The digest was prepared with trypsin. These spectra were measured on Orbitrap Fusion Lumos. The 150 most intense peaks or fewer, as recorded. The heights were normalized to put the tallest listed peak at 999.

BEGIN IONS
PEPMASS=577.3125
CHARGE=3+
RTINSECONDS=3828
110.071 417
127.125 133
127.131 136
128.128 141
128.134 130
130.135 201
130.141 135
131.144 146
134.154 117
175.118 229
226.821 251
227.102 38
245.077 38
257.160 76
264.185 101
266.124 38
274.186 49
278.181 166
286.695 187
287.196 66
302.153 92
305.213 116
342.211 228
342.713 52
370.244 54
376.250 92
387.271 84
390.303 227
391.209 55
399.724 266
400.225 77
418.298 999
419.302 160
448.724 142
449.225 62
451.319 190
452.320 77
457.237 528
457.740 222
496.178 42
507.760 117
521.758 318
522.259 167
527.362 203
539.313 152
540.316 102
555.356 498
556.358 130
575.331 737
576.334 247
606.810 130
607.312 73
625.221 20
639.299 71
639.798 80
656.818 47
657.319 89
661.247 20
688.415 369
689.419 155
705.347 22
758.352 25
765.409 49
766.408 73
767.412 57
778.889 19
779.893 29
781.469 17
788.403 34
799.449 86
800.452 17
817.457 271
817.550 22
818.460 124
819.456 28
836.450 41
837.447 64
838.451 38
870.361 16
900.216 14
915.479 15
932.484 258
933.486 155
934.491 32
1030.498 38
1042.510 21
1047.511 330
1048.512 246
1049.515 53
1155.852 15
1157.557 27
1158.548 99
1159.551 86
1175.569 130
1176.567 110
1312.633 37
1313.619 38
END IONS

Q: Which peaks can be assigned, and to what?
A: [(110.071, "imm H"), (127.125, "reporter"), (127.131, "reporter"), (128.128, "reporter"), (128.134, "reporter"), (130.135, "reporter"), (130.141, "reporter"), (131.144, "reporter"), (134.154, "reporter"), (175.118, "y1"), (245.077, "DE internal"), (257.160, "y2-NH3"), (266.124, "HQ internal"), (274.186, "y2"), (278.181, "b2(2+)"), (302.153, "IGM internal"), (305.213, "whole tag"), (342.211, "b3(2+)"), (342.713, "b3(2+) isotope"), (370.244, "y3-NH3"), (387.271, "y3"), (390.303, "a1"), (391.209, "b4-NH3(2+)"), (399.724, "b4(2+)"), (400.225, "b4(2+) isotope"), (418.298, "b1"), (419.302, "b1 isotope"), (448.724, "b5-NH3(2+)"), (449.225, "b5-NH3(2+) isotope"), (457.237, "b5(2+)"), (457.740, "b5(2+) isotope"), (496.178, "HQDD internal"), (521.758, "b6(2+)"), (522.259, "b6(2+) isotope"), (527.362, "a2"), (555.356, "b2"), (556.358, "b2 isotope"), (575.331, "y5"), (576.334, "y5 isotope"), (606.810, "b8(2+)"), (607.312, "b8(2+) isotope"), (656.818, "y11(2+)"), (688.415, "y6"), (689.419, "y6 isotope"), (799.449, "y7-H2O"), (800.452, "y7-H2O isotope"), (817.457, "y7"), (818.460, "y7 isotope"), (819.456, "y7 2nd isotope"), (932.484, "y8"), (933.486, "y8 isotope"), (934.491, "y8 2nd isotope"), (1042.510, "b6"), (1047.511, "y9"), (1048.512, "y9 isotope"), (1049.515, "y9 2nd isotope"), (1157.557, "y10-H2O"), (1158.548, "y10-NH3"), (1159.551, "y10-NH3 isotope"), (1175.569, "y10"), (1176.567, "y10 isotope"), (1312.633, "y11")]

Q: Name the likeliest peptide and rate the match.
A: (+304.21)-LHQDDEIGMLVR
P(correct): 99%
Competing matches: none

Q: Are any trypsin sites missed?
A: No site was missed.